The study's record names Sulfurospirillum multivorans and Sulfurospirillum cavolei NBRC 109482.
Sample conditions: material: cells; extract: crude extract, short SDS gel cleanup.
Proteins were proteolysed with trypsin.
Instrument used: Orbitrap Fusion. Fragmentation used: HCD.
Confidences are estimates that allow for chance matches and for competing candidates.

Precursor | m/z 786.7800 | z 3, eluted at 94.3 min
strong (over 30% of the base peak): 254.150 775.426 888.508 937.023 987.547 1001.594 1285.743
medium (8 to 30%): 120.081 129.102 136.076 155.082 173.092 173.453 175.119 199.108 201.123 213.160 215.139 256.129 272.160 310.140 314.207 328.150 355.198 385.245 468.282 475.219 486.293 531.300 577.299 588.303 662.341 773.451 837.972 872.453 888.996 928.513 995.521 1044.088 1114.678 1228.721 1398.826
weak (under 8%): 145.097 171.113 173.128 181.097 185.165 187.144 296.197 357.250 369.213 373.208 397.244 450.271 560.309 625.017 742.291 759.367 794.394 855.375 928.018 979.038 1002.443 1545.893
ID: ATVLTPTEFLGNIIILMNNKR
Estimated confidence: confident, 99%
Modified residues: none
Elemental formula: C106H180N28O30S
Mass error: +1.7 ppm
Explained intensity: 81%
Bond coverage: 16 of 20
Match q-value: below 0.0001
Protein's organism: Sulfurospirillum multivorans
Order not fixed by the main ion series: A1-T2, P6-T7, N18-K20
Fragment matches: y1 175.119, y4 531.300, y5 662.341, y6 775.426, y7 888.508, y8 1001.594, y9 1114.678, y10 1228.721, y11 1285.743, y12 1398.826, y13 1545.893, y13 2+ 773.451, y14 2+ 837.972, y16 2+ 937.023, y17 2+ 987.547, y18 2+ 1044.088, b2 173.092, b3 272.160, b4 385.245, b5 486.293, y16-H2O 2+ 928.018, y16-NH3 2+ 928.513, y17-NH3 2+ 979.038, b2-H2O 155.082, b3-H2O 254.150, b5-H2O 468.282, a2 145.097, a4 357.250, LG internal 171.113, TV-CO internal 173.128, TP-H2O internal 181.097, VL-CO internal 185.165, LT-CO internal 187.144, TP internal 199.108, TV internal 201.123, VL internal 213.160, LT internal 215.139, TVL-H2O internal 296.197, PTE-H2O internal 310.140, TVL internal 314.207, PTE internal 328.150, PTEF internal 475.219, PTEFL internal 588.303, F immonium 120.081
Looks chimeric with: FHGGDNNLFYSLGFTIPFDAK, 3+, precursor 787.38. Ions: y5 577.299, b7 742.291, b8 855.375, y9 995.521, b9 1002.443